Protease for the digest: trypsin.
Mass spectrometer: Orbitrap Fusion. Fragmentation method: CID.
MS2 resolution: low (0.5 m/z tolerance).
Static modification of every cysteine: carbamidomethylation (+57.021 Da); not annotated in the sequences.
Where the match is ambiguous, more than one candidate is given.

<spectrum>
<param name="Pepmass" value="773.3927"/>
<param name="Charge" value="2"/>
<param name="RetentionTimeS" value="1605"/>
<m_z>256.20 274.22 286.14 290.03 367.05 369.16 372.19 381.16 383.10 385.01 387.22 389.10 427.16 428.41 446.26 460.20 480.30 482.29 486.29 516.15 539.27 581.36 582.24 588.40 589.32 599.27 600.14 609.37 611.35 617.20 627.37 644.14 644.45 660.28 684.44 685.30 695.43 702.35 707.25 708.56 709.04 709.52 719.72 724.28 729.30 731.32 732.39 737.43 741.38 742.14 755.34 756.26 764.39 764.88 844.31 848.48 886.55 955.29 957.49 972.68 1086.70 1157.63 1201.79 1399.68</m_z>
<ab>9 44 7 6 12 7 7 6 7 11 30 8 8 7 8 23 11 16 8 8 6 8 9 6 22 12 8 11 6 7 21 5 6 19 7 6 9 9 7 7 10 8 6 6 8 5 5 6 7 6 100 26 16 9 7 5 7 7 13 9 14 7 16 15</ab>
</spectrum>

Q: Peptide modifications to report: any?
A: None.

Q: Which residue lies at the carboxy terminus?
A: It is lysine (K).

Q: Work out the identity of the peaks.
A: 389.10 is y3 +NQK | 460.20 is y4 +A | 589.32 is y5 +E | 660.28 is y6 +A | 844.31 is y8 +AL | 972.68 is y9 +Q | 1201.79 is y11 +TQ | 446.26 is b4 | 702.35 is b6 +QQ | 886.55 is b8 +AL | 957.49 is b9 +A | 1086.70 is b10 +E | 1157.63 is b11 +A | 1399.68 is b13 +NQ | 372.19 is y3-NH3 | 684.44 is b6-H2O | 755.34 is b7-H2O | 387.22 is y7++ or b7++ | 764.39 is prec-H2O++ | 756.26 is b7-H2O isotope

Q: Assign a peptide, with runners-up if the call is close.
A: SKETQQALAEANQK
Chance of being right: 0.99

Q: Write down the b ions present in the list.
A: b4, b6, b8, b9, b10, b11 and b13.

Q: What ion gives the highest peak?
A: At m/z 755.34: b7-H2O, corresponding to the first 7 residues (SKETQQA), charge 1+ after loss of water.

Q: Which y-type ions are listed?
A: y3, y4, y5, y6, y8, y9 and y11.